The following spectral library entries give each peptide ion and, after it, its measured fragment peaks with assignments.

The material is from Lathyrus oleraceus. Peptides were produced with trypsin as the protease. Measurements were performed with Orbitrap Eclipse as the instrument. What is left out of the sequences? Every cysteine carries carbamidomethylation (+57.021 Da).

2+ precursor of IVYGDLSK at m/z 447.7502
    [84.044, 12]
    [84.081, 19] Imm-K-NH3
    [86.096, 100] Imm-L/I
    [101.071, 4]
    [102.055, 4]
    [113.071, 4]
    [120.081, 14]
    [124.039, 24]
    [129.102, 25] y1-H2O
    [130.086, 10] y1-NH3
    [136.076, 25] Imm-Y
    [136.087, 3]
    [141.066, 7]
    [147.113, 17] y1
    [158.093, 4]
    [159.092, 7]
    [168.077, 6]
    [173.128, 7] LS-CO internal
    [175.119, 23]
    [185.165, 72] a2
    [188.038, 4]
    [201.124, 6] LS internal
    [205.064, 5]
    [213.160, 13] b2
    [216.134, 5] y2-H2O
    [218.150, 6]
    [234.145, 26] y2
    [235.145, 3]
    [240.134, 4]
    [244.166, 4]
    [279.109, 4]
    [304.162, 7]
    [336.120, 33] YGD internal
    [347.230, 15] y3
    [392.194, 4]
    [398.192, 4]
    [406.708, 5]
    [415.712, 7]
    [421.209, 9]
    [423.152, 4]
    [435.192, 4]
    [438.733, 15]
    [453.228, 4]
    [462.256, 7] y4
    [479.228, 4]
    [490.241, 16]
    [519.278, 18] y5
    [536.238, 5]
    [560.281, 7]
    [578.294, 5]
    [584.289, 4]
    [592.311, 4]
    [603.326, 8]
    [608.316, 4]
    [609.320, 7]
    [610.321, 11]
    [664.332, 4] y6-H2O
    [672.347, 4]
    [677.360, 5]
    [682.341, 82] y6
    [690.357, 35]
    [709.392, 5]
    [766.412, 3]
    [781.409, 16] y7
Assignment confidence: 99%

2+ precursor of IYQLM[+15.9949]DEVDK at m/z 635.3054
    [101.071, 10] Imm-Q
    [120.080, 16]
    [129.102, 12] y1-H2O
    [130.086, 6] y1-NH3
    [136.075, 72] Imm-Y
    [147.112, 11] y1
    [159.112, 3]
    [181.097, 7]
    [191.118, 17]
    [197.128, 4]
    [214.155, 4] QL-CO internal
    [226.118, 3]
    [242.150, 3] QL internal
    [249.160, 100] a2
    [262.140, 20] y2
    [263.070, 3] M[+15.9949]D internal
    [275.102, 3]
    [277.155, 25] b2
    [292.129, 24] YQ internal
    [331.108, 6]
    [361.208, 13] y3
    [366.146, 3]
    [372.159, 12]
    [376.661, 4] y6^2
    [392.112, 6] M[+15.9949]DE internal
    [405.213, 23] b3
    [433.203, 3] y7^2
    [456.228, 5]
    [456.720, 7]
    [476.236, 5]
    [487.187, 7]
    [488.227, 35] y8-H2O^2
    [490.253, 12] y4
    [491.182, 4] M[+15.9949]DEV internal
    [497.232, 5] y8^2
    [505.198, 4] LM[+15.9949]DE internal
    [552.238, 6]
    [561.245, 15]
    [570.250, 4] y9-NH3^2
    [578.764, 16] y9^2
    [589.321, 5]
    [605.279, 27] y5
    [616.229, 7]
    [688.315, 16] y6-CH4SO
    [702.368, 22]
    [714.314, 3]
    [732.323, 4]
    [752.313, 41] y6
    [789.379, 4]
    [801.400, 34] y7-CH4SO
    [829.345, 4]
    [847.366, 3]
    [865.398, 79] y7
    [904.426, 24]
    [911.446, 9]
    [912.431, 26]
    [929.458, 24] y8-CH4SO
    [936.433, 4]
    [975.445, 13] y8-H2O
    [976.430, 37] y8-NH3
    [993.456, 58] y8
    [1092.520, 13] y9-CH4SO
    [1121.484, 4]
    [1156.518, 20] y9
Assignment confidence: 99%

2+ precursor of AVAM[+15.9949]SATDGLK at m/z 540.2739
    [84.081, 2] Imm-K-NH3
    [100.075, 1]
    [127.086, 3]
    [129.102, 4] y1-H2O
    [130.086, 4] y1-NH3
    [138.055, 31]
    [143.118, 100] a2
    [147.113, 8] y1
    [155.081, 4] AT-H2O internal
    [171.113, 31] b2
    [173.092, 2] AT internal
    [197.128, 2]
    [202.053, 5]
    [219.080, 15] AM[+15.9949] internal
    [235.075, 2] M[+15.9949]S internal
    [242.115, 1]
    [242.150, 15] b3
    [260.197, 2] y2
    [288.102, 2] AM[+15.9949]S-H2O internal
    [306.112, 4] AM[+15.9949]S internal
    [317.219, 21] y3
    [337.180, 3] y7-H2O^2
    [346.144, 3]
    [359.139, 2]
    [378.700, 1]
    [387.704, 6] y8-CH4SO^2
    [389.185, 3] b4
    [410.698, 6] y8-H2O^2
    [411.191, 1] y8-NH3^2
    [414.161, 1]
    [414.217, 5]
    [419.703, 13] y8^2
    [423.223, 24] y9-CH4SO^2
    [432.245, 6] y4
    [446.216, 9] y9-H2O^2
    [455.222, 16] y9^2
    [472.758, 1] y10-CH4SO^2
    [483.259, 1] b6-CH4SO
    [504.756, 3] y10^2
    [508.275, 2] p-CH4SO^2
    [509.748, 3]
    [517.264, 2]
    [527.247, 3]
    [529.229, 1]
    [533.294, 15] y5
    [545.258, 2]
    [593.224, 2]
    [604.331, 18] y6
    [673.351, 11] y7-H2O
    [681.321, 1]
    [691.362, 87] y7
    [699.330, 3] b8-CH4SO
    [701.343, 2]
    [745.318, 2] b8-H2O
    [756.383, 1]
    [763.330, 2] b8
    [774.399, 17] y8-CH4SO
    [818.412, 2]
    [820.385, 3] y8-H2O
    [827.425, 3]
    [838.397, 26] y8
    [845.435, 53] y9-CH4SO
    [891.424, 4] y9-H2O
    [909.433, 59] y9
Assignment confidence: 99%

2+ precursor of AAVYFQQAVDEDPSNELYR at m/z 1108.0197
    [120.081, 5] Imm-F
    [136.075, 7] Imm-Y
    [143.080, 2] b2
    [175.118, 9] y1
    [181.496, 4]
    [197.128, 8]
    [235.143, 2]
    [240.097, 4]
    [242.150, 15] b3
    [257.125, 5] QQ internal
    [261.122, 2]
    [276.134, 7] FQ internal
    [283.143, 8] YF-CO internal
    [311.137, 9] YF internal
    [328.161, 3] QQA internal
    [330.138, 2]
    [334.177, 2] AVY internal
    [338.186, 4] y2
    [344.195, 4]
    [360.195, 2]
    [377.220, 4] a4
    [382.173, 4]
    [389.220, 2]
    [404.193, 4] FQQ internal
    [405.212, 9] b4
    [410.205, 3] VYF internal
    [439.197, 5] YFQ internal
    [451.267, 6] y3
    [453.215, 6]
    [475.223, 3]
    [481.243, 4] AVYF internal
    [507.261, 3]
    [510.238, 3]
    [552.280, 8] b5
    [574.297, 2]
    [580.303, 3] y4
    [638.299, 3]
    [680.340, 3] b6
    [738.375, 3]
    [791.379, 3] b7-NH3
    [808.395, 4] b7
    [823.878, 4] y14-NH3^2
    [861.416, 6] b8-H2O
    [862.407, 5] b8-NH3
    [878.437, 100] y7
    [937.369, 3]
    [993.465, 13] y8
    [1104.488, 3] y9-H2O
    [1122.508, 13] y9
    [1123.512, 14] y9+i
    [1237.534, 30] y10
    [1238.538, 31] y10+i
    [1254.831, 3]
    [1336.604, 22] y11
    [1337.605, 28] b12
    [1407.639, 18] y12
    [1408.640, 34]
    [1518.672, 7] y13-NH3
    [1519.667, 8] y13-NH3+i
    [1535.690, 6] y13
    [1536.696, 14]
    [1647.737, 7]
    [1664.754, 8]
    [1811.824, 4]
Assignment confidence: 99%